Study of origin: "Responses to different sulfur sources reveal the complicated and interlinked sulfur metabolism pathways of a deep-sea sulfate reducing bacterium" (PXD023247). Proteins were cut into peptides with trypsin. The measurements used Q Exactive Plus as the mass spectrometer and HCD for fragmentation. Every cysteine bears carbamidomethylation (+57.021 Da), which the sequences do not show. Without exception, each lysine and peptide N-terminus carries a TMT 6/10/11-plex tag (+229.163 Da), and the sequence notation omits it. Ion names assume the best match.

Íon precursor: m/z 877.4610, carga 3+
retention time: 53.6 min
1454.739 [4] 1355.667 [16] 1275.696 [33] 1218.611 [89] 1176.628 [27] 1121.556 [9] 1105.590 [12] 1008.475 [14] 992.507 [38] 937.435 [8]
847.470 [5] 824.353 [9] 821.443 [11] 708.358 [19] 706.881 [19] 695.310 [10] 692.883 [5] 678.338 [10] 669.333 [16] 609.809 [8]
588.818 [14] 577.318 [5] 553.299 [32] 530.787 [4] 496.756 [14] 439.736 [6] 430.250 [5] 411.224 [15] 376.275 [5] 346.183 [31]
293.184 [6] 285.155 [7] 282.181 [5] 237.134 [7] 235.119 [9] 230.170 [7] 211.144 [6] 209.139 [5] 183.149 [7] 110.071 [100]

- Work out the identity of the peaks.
  y3+ +NGR at 346.183, y6+ +AYD at 695.310, y7+ +E at 824.353, y8+ +L at 937.435, y9+ +A at 1008.475, y10+ +L at 1121.556, y11+ +P at 1218.611, y11++ at 609.809, y12+ +H at 1355.667, y12++ at 678.338, y13+ +V at 1454.739, b2+ +AE at 430.250, b3+ +F at 577.318, b4+ +M at 708.358, b5+ +L at 821.443, b7+ +GN at 992.507, b8+ +I at 1105.590, b9+ +A at 1176.628, b10+ +V at 1275.696, b11++ +H at 706.881, b14++ +PLA at 847.470, y12-H2O++ at 669.333, int. PL-CO at 183.149, int. VH-CO at 209.139, int. PL at 211.144, int. HP at 235.119, int. VH at 237.134, int. PLA at 282.181, int. LGN at 285.155, Imm-H at 110.071, tag ion at 230.170

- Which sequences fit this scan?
  AEFMLGNIAVHPLALEAYDNGR (99%)

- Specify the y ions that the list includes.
  y3, y6, y7, y8, y9, y10, y11, y12 and y13.

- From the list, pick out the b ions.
  b2, b3, b4, b5, b7, b8, b9, b10, b11 and b14.

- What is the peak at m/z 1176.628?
  m/z 1176.628 is b9+: the first 9 residues (AEFMLGNIA), charge 1+.

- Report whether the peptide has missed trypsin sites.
  No, none.